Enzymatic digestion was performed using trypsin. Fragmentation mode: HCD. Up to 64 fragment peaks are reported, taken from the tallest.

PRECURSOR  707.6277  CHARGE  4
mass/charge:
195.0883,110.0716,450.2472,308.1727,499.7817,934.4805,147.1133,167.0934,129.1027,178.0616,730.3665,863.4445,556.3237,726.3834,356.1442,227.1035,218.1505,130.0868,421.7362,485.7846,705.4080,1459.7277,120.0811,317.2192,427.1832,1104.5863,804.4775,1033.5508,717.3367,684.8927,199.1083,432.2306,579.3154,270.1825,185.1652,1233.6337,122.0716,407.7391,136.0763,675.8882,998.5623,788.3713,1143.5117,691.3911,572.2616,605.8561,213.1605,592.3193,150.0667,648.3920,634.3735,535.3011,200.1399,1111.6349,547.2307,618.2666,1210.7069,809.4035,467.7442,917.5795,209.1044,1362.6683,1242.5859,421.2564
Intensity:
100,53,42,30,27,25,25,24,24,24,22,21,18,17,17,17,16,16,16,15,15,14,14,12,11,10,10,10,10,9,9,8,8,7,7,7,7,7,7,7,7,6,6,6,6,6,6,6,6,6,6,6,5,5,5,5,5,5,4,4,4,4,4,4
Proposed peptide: GHILNLGHGVLVGTPEEAVAHFFDVAK
Confidence: 99%
Competing matches: none close
Formula: C130H199N35O36 | Theoretical neutral mass: 2826.4817 Da | Error: -0.0 ppm | Share of listed intensity explained: 83% | Backbone bonds with an ion: 23 of 26 | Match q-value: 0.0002 | Order taken from the database: G1-H2, L6-G7, F23-D24
Explained peaks:
immonium H 110.0716
immonium F 120.0811
y1-H2O 129.1027
y1-NH3 130.0868
y1 147.1133
a2 167.0934
internal VL-CO 185.1652
b2 195.0883
internal TP 199.1083
y2-H2O 200.1399
internal AH 209.1044
internal VL 213.1605
y2 218.1505
internal PE 227.1035
internal GVL 270.1825
b3 308.1727
y3 317.2192
internal PEE 356.1442
b4 421.2564
b8^2 421.7362
internal PEEA 427.1832
b9^2 450.2472
y8^2 467.7442
b10^2 499.7817
b5 535.3011
internal HFFD 547.2307
b11^2 556.3237
y5 579.3154
b12^2 605.8561
b13^2 634.3735
b14-H2O^2 675.8882
b14^2 684.8927
b7 705.4080
y6 726.3834
y13^2 730.3665
y15^2 809.4035
y7 863.4445
y8 934.4805
b10 998.5623
y9 1033.5508
y10 1104.5863
b11 1111.6349
b12 1210.7069
y11 1233.6337
y12 1362.6683
y13 1459.7277